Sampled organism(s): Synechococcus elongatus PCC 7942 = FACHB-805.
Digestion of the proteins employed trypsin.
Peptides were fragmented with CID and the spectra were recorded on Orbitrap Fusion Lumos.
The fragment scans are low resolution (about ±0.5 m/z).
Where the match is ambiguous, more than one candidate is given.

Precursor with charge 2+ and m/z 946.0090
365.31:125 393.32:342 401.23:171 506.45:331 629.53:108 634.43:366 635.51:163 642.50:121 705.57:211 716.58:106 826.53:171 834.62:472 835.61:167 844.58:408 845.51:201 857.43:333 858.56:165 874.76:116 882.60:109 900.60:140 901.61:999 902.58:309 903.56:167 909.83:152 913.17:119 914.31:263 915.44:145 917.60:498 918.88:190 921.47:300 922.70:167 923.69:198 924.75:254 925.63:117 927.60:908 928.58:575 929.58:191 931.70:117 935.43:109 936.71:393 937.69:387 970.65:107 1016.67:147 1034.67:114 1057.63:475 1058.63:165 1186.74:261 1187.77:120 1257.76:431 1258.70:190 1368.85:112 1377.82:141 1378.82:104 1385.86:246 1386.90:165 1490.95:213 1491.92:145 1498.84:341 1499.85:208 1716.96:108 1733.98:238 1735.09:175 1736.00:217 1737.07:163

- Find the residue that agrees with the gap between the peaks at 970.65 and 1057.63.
  Observed difference: 86.98. Matching residue: serine (S). Residue mass: 87.03.

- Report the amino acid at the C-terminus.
  The residue is arginine (R).

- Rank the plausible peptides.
  (+229.16)-YLQAESISQQLPER
Match probability: 99%

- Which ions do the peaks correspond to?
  {"y3": 401.23, "y5": 642.50, "y7": 857.43, "y8": 970.65, "y9": 1057.63, "y10": 1186.74, "y11": 1257.76, "y11 2+": 629.53, "y12": 1385.86, "y13": 1498.84, "b1": 393.32, "b2": 506.45, "b3": 634.43, "b4": 705.57, "b5": 834.62, "b6": 921.47, "b7": 1034.67, "b10": 1377.82, "b11": 1490.95, "b13": 1716.96, "y12-NH3": 1368.85, "b7-H2O": 1016.67, "a1": 365.31, "prec-H2O 2+": 936.71, "b3 iso1": 635.51, "b5 iso1": 835.61, "y7 iso1": 858.56, "y9 iso1": 1058.63, "y10 iso1": 1187.77, "y11 iso1": 1258.70, "b10 iso1": 1378.82, "y12 iso1": 1386.90, "b11 iso1": 1491.92, "y13 iso1": 1499.85}

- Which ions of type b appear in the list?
  b1, b2, b3, b4, b5, b6, b7, b10, b11 and b13.

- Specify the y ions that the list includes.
  y3, y5, y7, y8, y9, y10, y11, y12 and y13.